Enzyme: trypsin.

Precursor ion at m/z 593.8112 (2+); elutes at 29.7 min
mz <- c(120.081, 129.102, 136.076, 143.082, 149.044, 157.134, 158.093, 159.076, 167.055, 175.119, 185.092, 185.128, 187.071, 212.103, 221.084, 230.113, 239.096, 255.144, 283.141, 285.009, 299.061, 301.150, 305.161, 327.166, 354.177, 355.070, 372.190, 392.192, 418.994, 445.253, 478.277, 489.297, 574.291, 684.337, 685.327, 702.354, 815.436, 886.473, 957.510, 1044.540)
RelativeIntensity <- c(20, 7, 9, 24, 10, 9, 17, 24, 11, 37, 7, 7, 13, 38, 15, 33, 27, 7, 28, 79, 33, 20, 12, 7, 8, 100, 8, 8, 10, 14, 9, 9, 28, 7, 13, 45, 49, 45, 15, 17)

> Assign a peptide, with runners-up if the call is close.
AASAALQENVGR
Confidence in the match: confident, 99%
Close rivals: n/a

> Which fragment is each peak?
143.082,b2
157.134,int AL-CO
158.093,y1-NH3
159.076,int AS
175.119,y1
185.128,int AL
212.103,b3-H2O
230.113,b3
283.141,b4-H2O
301.150,b4
354.177,b5-H2O
372.190,b5
445.253,y4
574.291,y5
684.337,y6-H2O
685.327,y6-NH3
702.354,y6
815.436,y7
886.473,y8
957.510,y9
1044.540,y10

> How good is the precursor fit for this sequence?
That is an error of -2.0 ppm, since the calculated m/z is 593.8124.